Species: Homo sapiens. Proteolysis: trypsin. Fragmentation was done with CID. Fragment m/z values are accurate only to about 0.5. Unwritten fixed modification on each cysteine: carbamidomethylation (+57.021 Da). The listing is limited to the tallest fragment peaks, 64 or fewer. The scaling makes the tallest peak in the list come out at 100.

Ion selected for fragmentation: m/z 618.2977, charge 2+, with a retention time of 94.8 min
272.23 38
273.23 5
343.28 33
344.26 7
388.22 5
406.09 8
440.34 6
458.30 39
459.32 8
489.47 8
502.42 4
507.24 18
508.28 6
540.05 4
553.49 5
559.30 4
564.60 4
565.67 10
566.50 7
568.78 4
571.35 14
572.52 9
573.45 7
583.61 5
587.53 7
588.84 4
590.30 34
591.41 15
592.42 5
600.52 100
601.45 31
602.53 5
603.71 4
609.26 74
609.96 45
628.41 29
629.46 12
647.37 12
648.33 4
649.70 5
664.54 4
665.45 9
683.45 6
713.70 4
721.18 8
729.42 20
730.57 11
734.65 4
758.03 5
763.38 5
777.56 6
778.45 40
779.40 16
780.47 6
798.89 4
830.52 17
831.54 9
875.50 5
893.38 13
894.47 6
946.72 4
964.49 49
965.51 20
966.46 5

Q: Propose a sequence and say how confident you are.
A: [+27.9949]-ETFTTGLDAPR
Est. probability: 85%
Next best: nothing close

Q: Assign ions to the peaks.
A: 609.26 (prec-H2O 2+), 964.49 (b9), 778.45 (b7), 458.30 (y4), 272.23 (y2), 590.30 (b5-H2O), 343.28 (y3), 628.41 (y6), 965.51 (b9 isotope), 729.42 (y7), 507.24 (b4), 830.52 (y8), 779.40 (b7 isotope), 591.41 (b5-H2O isotope), 571.35 (y5), 893.38 (b8), 647.37 (b6-H2O), 629.46 (y6 isotope), 730.57 (y7 isotope), 665.45 (b6), 831.54 (y8 isotope), 459.32 (y4 isotope), 508.28 (b4 isotope), 894.47 (b8 isotope), 440.34 (y4-H2O), 388.22 (b3-H2O), 875.50 (b8-H2O), 648.33 (b6-H2O isotope)